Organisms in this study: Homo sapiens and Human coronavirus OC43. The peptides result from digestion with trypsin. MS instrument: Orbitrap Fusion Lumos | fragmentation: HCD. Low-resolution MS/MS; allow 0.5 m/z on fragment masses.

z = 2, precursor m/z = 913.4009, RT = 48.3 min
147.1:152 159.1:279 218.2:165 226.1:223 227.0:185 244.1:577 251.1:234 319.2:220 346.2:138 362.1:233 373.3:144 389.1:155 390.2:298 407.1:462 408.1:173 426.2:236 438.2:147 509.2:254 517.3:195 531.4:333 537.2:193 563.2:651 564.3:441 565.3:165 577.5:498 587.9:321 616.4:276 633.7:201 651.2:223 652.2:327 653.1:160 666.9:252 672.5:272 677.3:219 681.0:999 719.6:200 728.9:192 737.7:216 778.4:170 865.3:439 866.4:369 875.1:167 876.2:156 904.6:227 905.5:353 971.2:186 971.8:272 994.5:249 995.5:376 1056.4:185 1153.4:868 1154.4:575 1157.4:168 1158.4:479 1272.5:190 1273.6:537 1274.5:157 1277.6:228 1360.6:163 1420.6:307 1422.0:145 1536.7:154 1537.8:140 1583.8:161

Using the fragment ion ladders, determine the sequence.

The 2+ precursor ion, m/z 913.4009, has neutral mass 1824.787 Da.

y series | from C-terminus | start H2O + H+ (19.018):
y1 147.1: +128.1 = K/Q
y2 218.2: +71.1 = A
y3 319.2: +101.0 = T
y5 563.2: +244.0 = a gap, perhaps D + E, or F + P, or L/I + M, or M(+15.99) + P
y6 677.3: +114.1 = N
y7 778.4: +101.1 = T
y8 865.3: +86.9 = S
y9 994.5: +129.2 = E
y10 1157.4: +162.9 = Y
y11 1272.5: +115.1 = D
Gap from the last y ion to MH+: 553.3 = a stretch that the mass alone does not identify

b ions, from the N-terminus, starting at a proton (1.007):
b2 244.1: +243.1 = a gap, perhaps D + K/Q, or E + N, or G + W, or R + S
b3 407.1: +163.0 = Y
b(n) 1360.6: +953.5 = a stretch that the mass alone does not identify

Across the two ladders, b 407.1 to the complement of y 1272.5: 147.2 = F
Across the two ladders, b 1360.6 to the complement of y 563.2: 97.0 = P
Across the two ladders, b 1360.6 to the complement of y 319.2: 147.0 = F

That gives <gap 243.1>YFDYESTNPFTA(K/Q); these steps do not settle the rest.

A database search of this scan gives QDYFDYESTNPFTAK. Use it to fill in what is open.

The gap of 243.1 is QD, calculated 243.086.
The peptide's calculated mass is 1824.784 Da.

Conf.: confident, 99%
What each peak is: 563.2 y5, 244.1 b2, 407.1 b3, 865.3 y8, 652.2 b5-NH3, 390.2 b3-NH3, 994.5 y9, 904.6 precursor-H2O²⁺, 226.1 b2-H2O, 651.2 b5-H2O, 319.2 y3, 677.3 y6, 537.2 b4-NH3, 1272.5 y11, 408.1 b3 isotope, 778.4 y7, 1157.4 y10, 218.2 y2, 1360.6 b11, 653.1 b5-NH3 isotope, 389.1 b3-H2O, 147.1 y1